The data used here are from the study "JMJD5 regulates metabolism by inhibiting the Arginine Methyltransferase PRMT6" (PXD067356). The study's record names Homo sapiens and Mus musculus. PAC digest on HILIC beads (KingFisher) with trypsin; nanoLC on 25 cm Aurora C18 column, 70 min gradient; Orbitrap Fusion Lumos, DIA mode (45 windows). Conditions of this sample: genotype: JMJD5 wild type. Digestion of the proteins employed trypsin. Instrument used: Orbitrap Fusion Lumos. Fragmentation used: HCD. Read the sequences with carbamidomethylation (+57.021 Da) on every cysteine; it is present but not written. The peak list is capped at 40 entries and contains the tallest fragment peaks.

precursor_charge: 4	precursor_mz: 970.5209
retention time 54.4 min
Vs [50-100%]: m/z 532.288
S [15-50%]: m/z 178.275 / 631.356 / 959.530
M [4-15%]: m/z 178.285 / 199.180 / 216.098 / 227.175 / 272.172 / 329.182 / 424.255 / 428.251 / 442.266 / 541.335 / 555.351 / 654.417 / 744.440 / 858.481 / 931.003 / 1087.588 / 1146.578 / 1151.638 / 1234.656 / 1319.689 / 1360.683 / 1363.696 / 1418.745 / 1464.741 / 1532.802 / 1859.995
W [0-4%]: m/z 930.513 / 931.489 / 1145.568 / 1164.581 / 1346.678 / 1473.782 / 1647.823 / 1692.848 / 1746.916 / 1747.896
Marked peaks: 532.29: y4, 631.36: y5, 959.53: y8, 1234.66: y10, 199.18: a2, 272.17: y2, 1087.59: y9, 858.48: y7, 329.18: internal ISQ, 216.10: internal SQ, 442.27: b4, 555.35: b5, 227.18: b2, 1464.74: y12, 744.44: y6, 1363.70: y11, 428.25: internal SQIV, 654.42: b6, 424.26: b4-18, 1418.75: y25^2, 1692.85: y14, 1346.68: y11-17, 930.51: b18^2
Candidate: LISQIVSSITASLRFDGALNVDLTEFQTNLVPYPR with an M+1 precursor (0.40); else LISQIVSSITASLRFDGALN(+0.98)VDLTEFQTNLVPYPR (0.30); else LISQIVSSITASLR(+0.98)FDGALNVDLTEFQTNLVPYPR (0.15)
Precursor neutral mass: 3878.054 Da (M+1 peak)